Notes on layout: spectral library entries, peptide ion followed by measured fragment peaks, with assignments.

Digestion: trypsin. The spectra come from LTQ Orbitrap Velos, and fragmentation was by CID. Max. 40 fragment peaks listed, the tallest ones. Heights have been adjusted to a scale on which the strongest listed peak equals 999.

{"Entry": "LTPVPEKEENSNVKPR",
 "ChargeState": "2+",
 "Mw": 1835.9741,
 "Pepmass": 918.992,
 "x": [272.170, 355.197, 393.249, 400.265, 411.260, 600.818, 613.372, 619.346, 700.411, 704.861, 705.356, 713.867, 774.415, 792.424, 802.923, 803.417, 811.927, 814.451, 862.451, 867.443, 876.483, 888.972, 896.981, 900.440, 900.984, 901.477, 943.493, 1023.539, 1027.475, 1072.538, 1155.569, 1200.632, 1409.689, 1426.727, 1437.726, 1438.705, 1525.781, 1547.805, 1565.813, 1622.851],
 "int": [18, 18, 21, 54, 22, 26, 14, 17, 27, 21, 60, 823, 20, 24, 28, 70, 999, 54, 52, 271, 17, 21, 78, 29, 60, 190, 64, 22, 17, 101, 15, 55, 15, 435, 24, 15, 18, 18, 30, 23],
 "ion": ["y2+", "internal-PEK", "b4-H2O+", "y3+", "b4+", "y10++", "y5+", "b6-H2O+", "y6+", "y12-H2O++", "y12-NH3++", "y12++", "", "", "y14-H2O++", "y14-NH3++", "y14++", "y7+", "y15++", "", "b8-H2O+", "", "", "", "", "", "y8+", "b9+", "", "y9+", "", "y10+", "y12-NH3+", "y12+", "b13+", "", "", "b14-H2O+", "b14+", "y14+"]}
Probability correct: 99%

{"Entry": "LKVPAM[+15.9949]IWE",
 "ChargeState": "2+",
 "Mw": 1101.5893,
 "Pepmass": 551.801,
 "x": [197.164, 234.124, 242.186, 256.165, 262.118, 285.155, 296.233, 300.170, 317.113, 323.244, 334.140, 341.254, 442.744, 447.224, 464.278, 470.622, 478.275, 509.345, 514.301, 514.636, 519.802, 529.821, 537.273, 537.602, 537.937, 538.269, 594.259, 656.381, 659.333, 659.671, 665.293, 693.853, 705.432, 710.881, 729.861, 762.349, 769.464, 815.500, 861.416, 955.542],
 "int": [49, 51, 672, 55, 40, 37, 52, 77, 136, 98, 295, 563, 305, 186, 217, 39, 548, 53, 54, 38, 87, 40, 40, 110, 84, 64, 53, 253, 53, 44, 38, 232, 46, 43, 35, 969, 380, 76, 999, 321],
 "ion": ["", "", "b2+", "", "", "", "", "internal-IW", "", "b3-H2O+", "y2+", "b3+", "", "y3+", "", "", "b8++", "b5+", "", "", "p-CH4SO++", "", "", "", "", "", "y4+", "b6+", "", "", "y5+", "", "", "", "", "y6+", "b7+", "", "y7+", "b8+"]}
Probability correct: 99%